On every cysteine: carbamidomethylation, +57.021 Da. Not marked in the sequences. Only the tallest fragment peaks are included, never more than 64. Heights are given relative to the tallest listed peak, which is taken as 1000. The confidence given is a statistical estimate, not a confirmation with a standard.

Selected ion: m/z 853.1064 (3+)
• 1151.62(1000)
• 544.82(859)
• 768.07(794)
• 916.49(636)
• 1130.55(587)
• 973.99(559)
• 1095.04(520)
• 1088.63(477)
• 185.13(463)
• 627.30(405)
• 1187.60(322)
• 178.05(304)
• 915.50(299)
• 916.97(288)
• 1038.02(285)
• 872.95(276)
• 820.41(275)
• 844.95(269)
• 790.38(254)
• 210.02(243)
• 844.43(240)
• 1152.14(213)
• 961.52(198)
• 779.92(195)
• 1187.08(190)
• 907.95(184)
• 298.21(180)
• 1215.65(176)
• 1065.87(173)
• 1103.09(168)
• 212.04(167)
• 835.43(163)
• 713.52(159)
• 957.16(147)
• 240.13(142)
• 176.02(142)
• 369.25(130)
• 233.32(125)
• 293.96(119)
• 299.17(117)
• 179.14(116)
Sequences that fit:
#1 ALLANQDSGEVQQDPKYQGLRAR	0.90
Precursor mass error: -2.8 ppm
Matched intensity: 48%
Protein: Serine--tRNA ligase, mitochondrial (SARS2, Q9NP81)
Residues whose order the peaks leave open: A1-L2, V11-D14, P15-R23
Peaks accounted for:
1088.63 → y9
544.82 → y9++
779.92 → y13++
844.43 → y14++
872.95 → y15++
916.49 → y16++
973.99 → y17++
1038.02 → y18++
1095.04 → y19++
1130.55 → y20++
1187.08 → y21++
185.13 → b2
298.21 → b3
369.25 → b4
835.43 → y14-H2O++
907.95 → y16-NH3++
299.17 → int. LAN

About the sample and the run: Organisms in this study: Homo sapiens and Mus musculus. Proteins were proteolysed with trypsin. The experiment used Q Exactive as its mass spectrometer.